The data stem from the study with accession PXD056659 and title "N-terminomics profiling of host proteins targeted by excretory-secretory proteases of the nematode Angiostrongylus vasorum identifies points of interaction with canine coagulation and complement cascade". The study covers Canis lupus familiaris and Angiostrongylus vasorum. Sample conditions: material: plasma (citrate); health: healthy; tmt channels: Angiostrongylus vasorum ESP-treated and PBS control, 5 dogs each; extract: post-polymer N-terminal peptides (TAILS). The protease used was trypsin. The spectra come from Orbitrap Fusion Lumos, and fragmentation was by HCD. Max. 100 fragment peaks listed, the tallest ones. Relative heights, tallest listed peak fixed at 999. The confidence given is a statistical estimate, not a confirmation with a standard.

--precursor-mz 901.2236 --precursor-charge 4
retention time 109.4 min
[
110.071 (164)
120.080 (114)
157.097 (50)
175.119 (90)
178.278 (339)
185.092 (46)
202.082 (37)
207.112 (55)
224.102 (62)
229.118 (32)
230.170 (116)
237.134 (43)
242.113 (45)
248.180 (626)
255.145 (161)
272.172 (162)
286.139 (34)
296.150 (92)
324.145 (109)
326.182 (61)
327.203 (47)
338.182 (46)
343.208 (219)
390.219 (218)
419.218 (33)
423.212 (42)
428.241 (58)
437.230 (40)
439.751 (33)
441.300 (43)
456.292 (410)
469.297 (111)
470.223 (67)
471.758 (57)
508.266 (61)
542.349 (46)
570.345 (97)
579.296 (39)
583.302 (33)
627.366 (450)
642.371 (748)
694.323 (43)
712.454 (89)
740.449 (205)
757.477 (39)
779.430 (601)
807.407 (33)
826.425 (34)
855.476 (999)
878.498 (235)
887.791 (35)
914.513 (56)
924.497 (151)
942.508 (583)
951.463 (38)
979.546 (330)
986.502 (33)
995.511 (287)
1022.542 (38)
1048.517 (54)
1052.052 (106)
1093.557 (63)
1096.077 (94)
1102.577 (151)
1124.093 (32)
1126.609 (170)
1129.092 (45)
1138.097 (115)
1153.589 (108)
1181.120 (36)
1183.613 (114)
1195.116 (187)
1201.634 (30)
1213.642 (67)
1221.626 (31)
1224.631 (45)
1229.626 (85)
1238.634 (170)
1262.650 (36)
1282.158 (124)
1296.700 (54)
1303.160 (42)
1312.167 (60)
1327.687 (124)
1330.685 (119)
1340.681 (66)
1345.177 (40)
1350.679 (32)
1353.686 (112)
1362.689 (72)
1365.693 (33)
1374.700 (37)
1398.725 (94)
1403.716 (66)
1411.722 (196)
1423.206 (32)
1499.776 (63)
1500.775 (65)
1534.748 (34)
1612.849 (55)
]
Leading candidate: [+229.1629]-Q[-17.0265]K[+229.1629]TGLDSPSGIDFSDITANSFTVHWIAPR
P(correct): 60%
Neutral mass: 3600.865 Da
Peak assignments: 175.119 (y1); 272.172 (y2); 343.208 (y3); 456.292 (y4); 642.371 (y5); 779.430 (y6); 390.219 (y6^2+); 878.498 (y7); 439.751 (y7^2+); 979.546 (y8); 1126.609 (y9); 1213.642 (y10); 1327.687 (y11); 1398.725 (y12); 1499.776 (y13); 1612.849 (y14); 995.511 (b15^2+); 1052.052 (b16^2+); 1102.577 (b17^2+); 1138.097 (b18^2+); 1195.116 (b19^2+); 1238.634 (b20^2+); 1312.167 (b21^2+); 1362.689 (b22^2+); 255.145 (y2-NH3); 326.182 (y3-NH3); 986.502 (b15-H2O^2+); 1129.092 (b18-H2O^2+); 1229.626 (b20-H2O^2+); 1303.160 (b21-H2O^2+); 1353.686 (b22-H2O^2+); 1403.716 (b23-NH3^2+); 157.097 (internal SP-CO); 185.092 (internal SP); 202.082 (internal NS); 224.102 (internal PSG-H2O); 229.118 (internal LD); 237.134 (internal VH); 242.113 (internal PSG); 286.139 (internal GLD); 296.150 (internal HW-CO); 324.145 (internal HW); 338.182 (internal TVH); 423.212 (internal VHW); 437.230 (internal HWI); 470.223 (internal PSGID); 508.266 (internal HWIA); 110.071 (imm(H)); 120.080 (imm(F)); 230.170 (intact tag); 1500.775 (y13 M+1)